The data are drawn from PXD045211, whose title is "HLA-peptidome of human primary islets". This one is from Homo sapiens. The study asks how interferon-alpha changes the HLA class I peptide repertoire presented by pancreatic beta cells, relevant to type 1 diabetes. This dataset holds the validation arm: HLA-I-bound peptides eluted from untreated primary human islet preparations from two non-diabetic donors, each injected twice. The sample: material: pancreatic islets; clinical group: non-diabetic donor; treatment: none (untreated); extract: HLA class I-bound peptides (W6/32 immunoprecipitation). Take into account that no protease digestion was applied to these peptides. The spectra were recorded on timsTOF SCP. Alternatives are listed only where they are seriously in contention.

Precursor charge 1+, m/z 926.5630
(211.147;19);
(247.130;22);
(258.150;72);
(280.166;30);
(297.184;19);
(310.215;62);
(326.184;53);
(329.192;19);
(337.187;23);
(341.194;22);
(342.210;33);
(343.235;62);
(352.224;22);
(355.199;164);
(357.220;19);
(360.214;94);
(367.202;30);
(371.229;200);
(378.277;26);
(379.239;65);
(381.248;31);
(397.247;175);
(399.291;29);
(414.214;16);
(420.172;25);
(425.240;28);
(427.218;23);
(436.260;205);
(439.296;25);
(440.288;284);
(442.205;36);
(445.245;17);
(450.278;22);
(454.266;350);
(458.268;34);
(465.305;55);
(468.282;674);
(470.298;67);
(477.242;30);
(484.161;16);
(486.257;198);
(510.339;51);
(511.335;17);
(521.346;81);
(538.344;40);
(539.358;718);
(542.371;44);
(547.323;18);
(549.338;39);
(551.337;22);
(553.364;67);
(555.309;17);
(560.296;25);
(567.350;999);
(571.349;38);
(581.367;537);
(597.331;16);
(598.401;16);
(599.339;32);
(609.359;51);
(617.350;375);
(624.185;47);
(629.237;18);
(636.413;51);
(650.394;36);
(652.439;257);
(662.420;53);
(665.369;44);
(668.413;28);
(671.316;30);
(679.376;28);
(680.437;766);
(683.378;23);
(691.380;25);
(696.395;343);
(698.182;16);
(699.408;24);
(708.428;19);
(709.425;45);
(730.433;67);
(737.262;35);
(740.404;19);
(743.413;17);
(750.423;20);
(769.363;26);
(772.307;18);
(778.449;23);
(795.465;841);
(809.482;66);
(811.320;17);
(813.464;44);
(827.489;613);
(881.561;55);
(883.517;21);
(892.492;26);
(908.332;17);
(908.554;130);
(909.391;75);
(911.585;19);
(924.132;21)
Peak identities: [(247.130, "y2 +DL"), (360.214, "y3 +L"), (617.350, "y6 +SGL"), (730.433, "y7 +I"), (827.489, "y8 +P"), (310.215, "b3 +VPI"), (397.247, "b4 +S"), (454.266, "b5 +G"), (567.350, "b6 +L"), (680.437, "b7 +L"), (795.465, "b8 +D"), (599.339, "y6-H2O"), (809.482, "y8-H2O"), (379.239, "b4-H2O"), (436.260, "b5-H2O"), (549.338, "b6-H2O"), (662.420, "b7-H2O"), (539.358, "a6"), (652.439, "a7"), (908.554, "prec-H2O"), (211.147, "int PI"), (258.150, "int ISG"), (355.199, "int PISG"), (371.229, "int ISGL"), (468.282, "int PISGL"), (581.367, "int PISGLL")]
Top hit: VPISGLLDL
Conf.: 0.99
Alternative assignments: none close
Formula: C43H75N9O13
Cleavages seen: 8 of 8
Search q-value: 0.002
Source protein: Protein NLRC5 (NLRC5, Q86WI3)
Measured neutral mass: 925.556 Da
Stretches of unproven order: none